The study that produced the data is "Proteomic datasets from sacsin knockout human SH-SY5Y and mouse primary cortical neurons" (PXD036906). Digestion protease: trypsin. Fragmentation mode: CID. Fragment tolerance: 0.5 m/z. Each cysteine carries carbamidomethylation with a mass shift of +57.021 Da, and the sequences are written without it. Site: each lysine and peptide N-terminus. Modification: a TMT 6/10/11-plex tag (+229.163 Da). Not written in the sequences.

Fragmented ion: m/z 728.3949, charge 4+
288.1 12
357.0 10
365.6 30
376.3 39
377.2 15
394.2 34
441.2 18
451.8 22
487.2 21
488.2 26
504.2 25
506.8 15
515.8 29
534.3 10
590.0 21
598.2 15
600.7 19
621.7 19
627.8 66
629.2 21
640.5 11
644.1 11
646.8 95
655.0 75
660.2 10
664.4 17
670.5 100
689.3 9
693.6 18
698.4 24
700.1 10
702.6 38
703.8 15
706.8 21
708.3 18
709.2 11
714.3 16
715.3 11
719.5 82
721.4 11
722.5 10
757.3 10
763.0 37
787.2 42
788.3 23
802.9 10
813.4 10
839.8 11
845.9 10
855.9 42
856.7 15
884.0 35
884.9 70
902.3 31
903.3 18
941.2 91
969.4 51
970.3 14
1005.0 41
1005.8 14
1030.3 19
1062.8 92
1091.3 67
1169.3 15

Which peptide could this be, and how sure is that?
GIREPVSVGALSEGEGLGADGPEQK
Chance of being right: 99%

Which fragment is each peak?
{"b20++": 1062.8, "b17++": 941.2, "b11++": 655.0, "b16++ or y16-H2O++": 884.9, "b21++": 1091.3, "b18++": 969.4, "y5": 787.2, "b15++": 855.9, "b19++": 1005.0, "y1": 376.3, "b13++": 763.0, "y5++": 394.2, "y6": 902.3, "y4++": 365.6, "y8++": 515.8, "y2": 504.2, "b12++": 698.4, "y5 isotope": 788.3, "y6++": 451.8, "y7++ or y2-NH3": 487.2, "y8": 1030.3, "y10++": 600.7, "y12++": 693.6, "y6 isotope": 903.3, "b6++": 441.2, "b10++": 598.2, "b8++": 534.3}

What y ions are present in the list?
y1, y2, y4, y5, y6, y8, y10 and y12.

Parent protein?
SURP and G-patch domain-containing protein 2 (Sugp2, Q8CH09), residues 1021 to 1045.

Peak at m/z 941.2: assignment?
The peak at m/z 941.2 is the ion b17++, which here means the first 17 residues (GIREPVSVGALSEGEGL), charge 2+.

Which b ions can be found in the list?
b6, b8, b10, b11, b12, b13, b15, b17, b18, b19, b20 and b21.